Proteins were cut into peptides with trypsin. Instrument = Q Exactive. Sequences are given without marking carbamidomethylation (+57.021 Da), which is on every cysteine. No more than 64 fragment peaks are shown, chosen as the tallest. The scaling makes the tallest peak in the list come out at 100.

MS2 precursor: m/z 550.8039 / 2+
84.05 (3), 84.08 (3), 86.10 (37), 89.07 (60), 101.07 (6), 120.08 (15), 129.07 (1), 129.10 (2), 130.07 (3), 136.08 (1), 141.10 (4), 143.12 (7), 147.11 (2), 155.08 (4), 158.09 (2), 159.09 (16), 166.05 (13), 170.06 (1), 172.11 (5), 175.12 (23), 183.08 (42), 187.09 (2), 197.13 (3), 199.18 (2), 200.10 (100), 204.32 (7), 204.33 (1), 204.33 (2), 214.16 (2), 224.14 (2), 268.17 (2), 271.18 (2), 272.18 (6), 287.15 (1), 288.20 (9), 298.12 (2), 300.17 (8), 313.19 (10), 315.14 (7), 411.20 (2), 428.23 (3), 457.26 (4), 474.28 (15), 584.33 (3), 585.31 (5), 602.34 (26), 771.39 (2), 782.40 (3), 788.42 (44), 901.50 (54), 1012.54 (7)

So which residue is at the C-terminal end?
Arginine [R].

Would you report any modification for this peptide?
No, none to report.

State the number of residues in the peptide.
Its length is 8 residues.

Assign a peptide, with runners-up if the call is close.
AQLWQWLR
Confidence in the match: confident, 99%

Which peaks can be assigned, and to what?
imm(Q-NH3)	84.05
imm(L/I)	86.10
imm(Q)	101.07
y1-NH3	158.09
imm(W)	159.09
a2	172.11
y1	175.12
b2-NH3	183.08
b2	200.10
y2-NH3	271.18
int LW-CO	272.18
int WQ-CO	287.15
y2	288.20
int LW	300.17
b3	313.19
int WQ	315.14
int QLW	428.23
y3-NH3	457.26
y3	474.28
y4-H2O	584.33
y4-NH3	585.31
y4	602.34
y5-NH3	771.39
y5	788.42
y6	901.50
y7-NH3	1012.54

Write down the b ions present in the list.
b2 and b3.